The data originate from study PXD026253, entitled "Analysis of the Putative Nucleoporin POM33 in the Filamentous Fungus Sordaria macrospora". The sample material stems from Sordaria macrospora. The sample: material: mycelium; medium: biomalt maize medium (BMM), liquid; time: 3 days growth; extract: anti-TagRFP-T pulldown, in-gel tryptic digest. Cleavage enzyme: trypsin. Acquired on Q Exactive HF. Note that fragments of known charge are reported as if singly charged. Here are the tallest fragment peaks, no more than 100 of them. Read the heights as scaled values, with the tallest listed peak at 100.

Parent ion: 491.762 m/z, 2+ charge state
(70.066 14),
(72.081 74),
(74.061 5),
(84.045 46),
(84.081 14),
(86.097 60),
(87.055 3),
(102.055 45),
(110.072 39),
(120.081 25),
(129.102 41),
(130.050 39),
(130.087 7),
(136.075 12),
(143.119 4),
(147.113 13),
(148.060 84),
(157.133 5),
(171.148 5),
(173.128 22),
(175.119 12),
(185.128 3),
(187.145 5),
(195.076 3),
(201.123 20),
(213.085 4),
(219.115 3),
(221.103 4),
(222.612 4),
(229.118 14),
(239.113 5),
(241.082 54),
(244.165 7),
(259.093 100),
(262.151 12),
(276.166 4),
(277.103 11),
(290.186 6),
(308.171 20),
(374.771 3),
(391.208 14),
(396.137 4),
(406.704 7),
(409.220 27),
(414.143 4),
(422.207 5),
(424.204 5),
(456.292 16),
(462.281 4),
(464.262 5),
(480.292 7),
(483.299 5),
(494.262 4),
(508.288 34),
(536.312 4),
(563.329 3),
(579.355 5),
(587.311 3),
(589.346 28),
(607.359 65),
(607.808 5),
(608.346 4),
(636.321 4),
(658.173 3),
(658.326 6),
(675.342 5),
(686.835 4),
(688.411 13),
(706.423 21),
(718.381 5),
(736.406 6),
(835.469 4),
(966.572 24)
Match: GLHTVVVEE
Conf.: very high, 99%
Other candidates: -
Formula: C43H71N11O15 | Monoisotopic mass: 981.5131 Da | Matched intensity: 67% | Bond coverage: 6 of 8 | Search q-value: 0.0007 | Protein match: 60S ribosomal protein L31 (SMACR_01613, A0A8S9A328) | Position in protein: 114-122 | Taxon: Sordaria macrospora | Order not shown by the fragments: G1-H3
Marked peaks:
148.060: y1
277.103: y2
308.171: b3
409.220: b4
508.288: b5
607.359: b6
706.423: b7
835.469: b8
130.050: y1-H2O
259.093: y2-H2O
391.208: b4-H2O
589.346: b6-H2O
688.411: b7-H2O
143.119: a2
480.292: a5
173.128: int. TV-CO
201.123: int. TV
221.103: int. HT-H2O
229.118: int. VE
239.113: int. HT
72.081: imm. V
74.061: imm. T
84.045: imm. E-H2O
86.097: imm. L/I
102.055: imm. E
110.072: imm. H